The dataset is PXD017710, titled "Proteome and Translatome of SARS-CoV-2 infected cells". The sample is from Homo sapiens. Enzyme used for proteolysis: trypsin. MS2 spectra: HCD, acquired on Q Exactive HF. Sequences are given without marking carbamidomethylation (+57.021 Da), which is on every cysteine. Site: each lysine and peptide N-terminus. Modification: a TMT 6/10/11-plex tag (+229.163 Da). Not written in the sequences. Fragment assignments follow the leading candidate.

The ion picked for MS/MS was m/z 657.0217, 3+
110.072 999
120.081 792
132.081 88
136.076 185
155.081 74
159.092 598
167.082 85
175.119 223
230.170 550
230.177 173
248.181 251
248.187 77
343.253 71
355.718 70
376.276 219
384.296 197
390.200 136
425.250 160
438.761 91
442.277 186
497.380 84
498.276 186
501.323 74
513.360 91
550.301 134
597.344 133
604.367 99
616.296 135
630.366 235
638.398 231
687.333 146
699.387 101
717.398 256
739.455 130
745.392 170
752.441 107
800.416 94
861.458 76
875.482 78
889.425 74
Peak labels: y1 +R (175.12) | y4 +PGL (442.28) | y6 +PV (638.40) | y7 +N (752.44) | b3 +ASL (501.32) | b4 +E (630.37) | b5 +S (717.40) | y4-NH3 (425.25) | b5-H2O (699.39) | imm(W) (159.09) | whole tag (230.17)
ID: ASLESWWQNPVPGLR
How sure: 99%
Could also be: -
Mods: only the fixed ones
Formula: C88[13C]4H138N23[15N]O24
Intensity explained: 35%
Organism: Homo sapiens
Observed mass: 1968.043 Da
Residues whose order the peaks leave open: A1-L3, W6-Q8, P10-V11, P12-L14